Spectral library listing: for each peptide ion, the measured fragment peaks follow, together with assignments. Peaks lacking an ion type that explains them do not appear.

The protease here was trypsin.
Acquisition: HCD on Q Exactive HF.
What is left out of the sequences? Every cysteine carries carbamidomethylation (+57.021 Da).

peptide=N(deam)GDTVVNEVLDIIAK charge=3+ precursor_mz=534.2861
102.055 69 immonium E
129.103 35 y1-H2O+
130.086 34 y1-NH3+
145.061 16 a2+
147.113 57 y1+
173.055 38 b2+
199.071 17 DT-H2O internal
201.123 51 y2-NH3+
214.119 17 VN internal
216.097 18 NE-CO internal
217.081 27 DT internal
218.149 64 y2+
226.082 17 NE-H2O internal
229.118 35 EV internal
244.093 38 NE internal
288.082 41 b3+
328.184 20 VLD internal
331.234 36 y3+
342.202 57 EVL internal
343.161 24 VNE internal
371.119 71 b4-H2O+
389.130 33 b4+
444.317 30 y4+
470.186 49 b5-H2O+
488.196 24 b5+
559.346 29 y5+
672.423 100 y6+
771.496 29 y7+
830.344 21 b8+
Match probability: 0.98